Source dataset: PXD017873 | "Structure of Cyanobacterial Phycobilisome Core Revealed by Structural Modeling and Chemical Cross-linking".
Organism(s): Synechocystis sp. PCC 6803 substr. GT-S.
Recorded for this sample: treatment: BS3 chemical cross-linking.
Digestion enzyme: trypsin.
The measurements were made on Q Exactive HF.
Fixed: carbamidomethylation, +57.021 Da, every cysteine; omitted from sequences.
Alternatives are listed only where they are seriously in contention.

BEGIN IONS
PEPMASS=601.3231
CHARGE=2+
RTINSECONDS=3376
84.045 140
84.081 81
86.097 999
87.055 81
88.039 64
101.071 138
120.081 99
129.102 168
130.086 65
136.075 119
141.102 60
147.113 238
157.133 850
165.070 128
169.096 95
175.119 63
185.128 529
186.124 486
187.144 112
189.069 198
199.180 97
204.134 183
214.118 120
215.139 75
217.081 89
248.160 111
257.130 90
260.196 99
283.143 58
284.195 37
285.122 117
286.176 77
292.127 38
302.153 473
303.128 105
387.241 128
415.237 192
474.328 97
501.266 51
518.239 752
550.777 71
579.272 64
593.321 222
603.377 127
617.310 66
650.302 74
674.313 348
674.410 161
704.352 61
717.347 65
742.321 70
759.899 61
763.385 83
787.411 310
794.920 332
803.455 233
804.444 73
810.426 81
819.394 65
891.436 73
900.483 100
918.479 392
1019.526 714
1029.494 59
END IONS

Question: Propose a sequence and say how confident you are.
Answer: GMLILGVPGCGK
Assignment confidence: very high, 99%
Alternative assignments: n/a

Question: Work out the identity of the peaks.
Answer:
84.081,Imm-K-NH3
86.097,Imm-L/I
129.102,y1-H2O
130.086,y1-NH3
147.113,y1
186.124,y2-H2O
189.069,b2
204.134,y2
284.195,internal-ILG
302.153,b3
387.241,a4
415.237,b4
518.239,y5
617.310,y6
787.411,y8

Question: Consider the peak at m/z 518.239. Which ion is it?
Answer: m/z 518.239, ion y5, the last 5 residues (PGCGK), charge 1+.

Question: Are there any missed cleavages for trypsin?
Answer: No missed cleavages.

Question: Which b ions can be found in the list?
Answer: b2, b3 and b4.